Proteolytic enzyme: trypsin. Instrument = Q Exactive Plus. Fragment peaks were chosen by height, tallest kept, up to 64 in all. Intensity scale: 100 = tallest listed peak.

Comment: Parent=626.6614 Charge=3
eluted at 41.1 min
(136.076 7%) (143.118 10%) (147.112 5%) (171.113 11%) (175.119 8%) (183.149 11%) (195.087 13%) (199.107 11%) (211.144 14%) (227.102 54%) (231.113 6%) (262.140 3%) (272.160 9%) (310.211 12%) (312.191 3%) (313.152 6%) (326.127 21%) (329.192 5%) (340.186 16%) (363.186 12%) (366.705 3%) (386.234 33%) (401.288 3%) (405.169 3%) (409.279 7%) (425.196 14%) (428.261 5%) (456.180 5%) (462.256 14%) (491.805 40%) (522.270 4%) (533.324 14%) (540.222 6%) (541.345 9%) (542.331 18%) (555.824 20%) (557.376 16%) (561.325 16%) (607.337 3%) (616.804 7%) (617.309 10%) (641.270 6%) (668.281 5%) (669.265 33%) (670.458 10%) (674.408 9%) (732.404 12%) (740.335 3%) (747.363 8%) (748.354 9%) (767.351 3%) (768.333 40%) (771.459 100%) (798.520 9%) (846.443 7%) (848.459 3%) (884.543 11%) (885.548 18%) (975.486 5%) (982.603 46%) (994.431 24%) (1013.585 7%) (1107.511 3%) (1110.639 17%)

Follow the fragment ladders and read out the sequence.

The 3+ precursor ion, m/z 626.6614, has neutral mass 1876.962 Da.

From a start of water plus a proton (19.018), the y ions read from the C-terminal end:
y1 147.112: +128.094 = K
y2 262.140: +115.028 = D
y3 363.186: +101.046 = T
y4 462.256: +99.070 = V
y5 561.325: +99.069 = V
y6 674.408: +113.083 = L/I
y7 771.459: +97.051 = P
y8 884.543: +113.084 = L/I
y9 1013.585: +129.042 = E
y10 1110.639: +97.054 = P
Subtract the last y ion from the whole peptide (MH+): 767.33 = a gap, left open

b series from the N-terminal end, starting value H+ (1.007):
b2 195.087: +194.080 = tentatively G + H, order unknown
b3 326.127: +131.040 = M
b4 425.196: +99.069 = V
b5 540.222: +115.026 = perhaps D
b6 669.265: +129.043 = E
b7 768.333: +99.068 = V
b9 994.431: +226.098 = tentatively E + P, order unknown
b10 1107.511: +113.080 = L/I

Partial sequence: [gap 194.080]MV[gap 115.026]EVPELPLVVTDK. I and L are not distinguished.

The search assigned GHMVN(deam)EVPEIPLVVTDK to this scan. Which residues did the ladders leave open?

Gap 194.080 -> GH (194.080)
Gap 115.026 -> N(deam) (115.027)
Its calculated mass is 1876.960 Da, and the precursor gives 1876.962.

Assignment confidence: 99%
Matched peaks: 147.112 y(1) | 262.140 y(2) | 363.186 y(3) | 462.256 y(4) | 561.325 y(5) | 674.408 y(6) | 771.459 y(7) | 386.234 y(7)(2+) | 884.543 y(8) | 1013.585 y(9) | 1110.639 y(10) | 555.824 y(10)(2+) | 195.087 b(2) | 326.127 b(3) | 425.196 b(4) | 540.222 b(5) | 669.265 b(6) | 768.333 b(7) | 994.431 b(9) | 1107.511 b(10) | 272.160 y(5)-H2O(2+) | 329.192 y(6)-NH3(2+) | 641.270 a(6) | 740.335 a(7) | 183.149 internal IP-CO | 199.107 internal PE-CO | 211.144 internal IP | 227.102 internal PE | 231.113 internal MV | 310.211 internal PLV | 340.186 internal PEI | 409.279 internal PLVV